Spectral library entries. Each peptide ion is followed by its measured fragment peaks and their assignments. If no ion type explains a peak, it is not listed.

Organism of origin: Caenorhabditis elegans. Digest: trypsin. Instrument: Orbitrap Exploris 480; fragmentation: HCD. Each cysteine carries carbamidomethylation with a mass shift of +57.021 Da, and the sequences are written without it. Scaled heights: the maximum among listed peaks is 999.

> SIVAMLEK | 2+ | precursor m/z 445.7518
129.102 39 y1-H2O
147.112 104 y1
173.128 999 a2
201.122 187 b2
276.154 63 y2
302.152 87 internal VAM
389.237 121 y3
520.279 88 y4
591.315 147 y5
690.379 460 y6
Estimated probability: 0.90

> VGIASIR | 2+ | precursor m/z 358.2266
129.102 112 a2
143.117 75 internal GI-CO
157.096 121 b2
157.133 67 internal IA-CO
158.092 44 y1-NH3
171.111 15 internal GI
173.127 15 internal SI-CO
175.118 406 y1
185.128 72 internal IA
201.123 19 internal SI
242.148 16 internal GIA
270.179 35 b3
271.174 61 y2-NH3
280.181 30 y5²⁺
288.201 22 y2
375.233 174 y3
428.260 21 y4-H2O
429.245 24 y4-NH3
446.270 644 y4
559.353 237 y5
598.361 21 y6-H2O
599.351 19 y6-NH3
616.375 999 y6
Estimated probability: 0.99

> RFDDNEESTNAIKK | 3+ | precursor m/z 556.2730
129.101 574 y1-H2O
130.086 216 y1-NH3
147.112 385 y1
275.206 271 y2
313.222 141 internal AIK
374.166 127 internal STNA
381.230 119 y7²⁺
388.290 125 y3
419.202 198 b3
459.325 129 y4
501.267 106 y9-H2O²⁺
534.227 484 b4
550.595 129 prec-NH3³⁺
550.928 153 prec-NH3³⁺+i
573.370 282 y5
648.269 999 b5
674.416 278 y6
749.313 136 a6
760.293 104 b6-NH3
761.448 884 y7
777.312 889 b6
872.486 110 y8-H2O
890.490 329 y8
906.354 253 b7
Estimated probability: 0.99

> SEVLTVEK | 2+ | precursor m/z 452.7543
129.101 157 y1-H2O
130.086 80 y1-NH3
147.112 200 y1
173.128 107 internal TV-CO
189.086 986 a2
201.122 78 internal TV
215.138 61 internal LT
217.081 999 b2
258.143 173 y2-H2O
276.154 265 y2
296.195 143 internal VLT-H2O
314.207 99 internal VLT
316.150 125 b3
375.222 186 y3
476.269 337 y4
589.350 589 y5
688.419 818 y6
Estimated probability: 0.99

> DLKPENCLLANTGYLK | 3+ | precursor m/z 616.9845
129.102 593 y1-H2O
133.042 256 C(cam) immonium
147.112 151 y1
201.122 365 a2
229.118 185 b2
349.176 79 b6²⁺
429.192 237 b7²⁺
480.279 95 y4
501.176 85 internal PENC
581.315 96 y5
695.371 369 y6
697.353 189 b6
748.397 96 y7-H2O
766.397 999 y7
810.931 107 y14²⁺
857.374 448 b7
879.489 831 y8
970.461 267 b8
992.579 76 y9
Estimated probability: 0.90